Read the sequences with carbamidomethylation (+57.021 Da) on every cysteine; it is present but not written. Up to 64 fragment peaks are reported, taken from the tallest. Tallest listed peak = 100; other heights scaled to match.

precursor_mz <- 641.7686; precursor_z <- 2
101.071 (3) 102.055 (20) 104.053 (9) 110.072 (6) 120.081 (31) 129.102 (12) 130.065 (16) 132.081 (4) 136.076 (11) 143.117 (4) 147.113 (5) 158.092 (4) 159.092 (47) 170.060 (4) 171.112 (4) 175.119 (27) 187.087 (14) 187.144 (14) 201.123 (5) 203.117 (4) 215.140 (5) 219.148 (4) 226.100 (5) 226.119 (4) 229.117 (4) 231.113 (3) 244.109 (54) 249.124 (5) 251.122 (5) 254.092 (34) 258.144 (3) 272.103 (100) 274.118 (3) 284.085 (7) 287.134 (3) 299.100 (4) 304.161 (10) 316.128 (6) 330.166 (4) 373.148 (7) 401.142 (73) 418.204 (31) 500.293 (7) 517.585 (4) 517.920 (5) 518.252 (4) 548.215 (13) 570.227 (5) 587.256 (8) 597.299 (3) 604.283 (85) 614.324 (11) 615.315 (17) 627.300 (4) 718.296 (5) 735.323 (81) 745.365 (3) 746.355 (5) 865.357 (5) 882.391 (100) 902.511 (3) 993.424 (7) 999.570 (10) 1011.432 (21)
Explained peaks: 175.119 [y1], 304.161 [y2], 418.204 [y3], 604.283 [y4], 735.323 [y5], 882.391 [y6], 1011.432 [y7], 272.103 [b2], 401.142 [b3], 548.215 [b4], 158.092 [y1-NH3], 287.134 [y2-NH3], 587.256 [y4-NH3], 718.296 [y5-NH3], 865.357 [y6-NH3], 993.424 [y7-H2O], 254.092 [b2-H2O], 244.109 [a2], 373.148 [a3], 316.128 [int. WE], 102.055 [E immonium], 104.053 [M immonium], 120.081 [F immonium], 159.092 [W immonium]
What it could be:
* (+27.99)-GWEFMWNER | 0.90
Mods: formylation on the N-terminus
Cleavages seen: 7 of 8
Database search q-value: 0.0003
Neutral mass: 1281.523 Da

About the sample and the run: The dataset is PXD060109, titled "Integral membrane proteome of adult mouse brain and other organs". Organism of origin: Mus musculus. Recorded for this sample: genotype: wild type; material: heart; extract: integral membrane fraction (carbonate-extracted); time: adult. The proteins underwent trypsin digestion.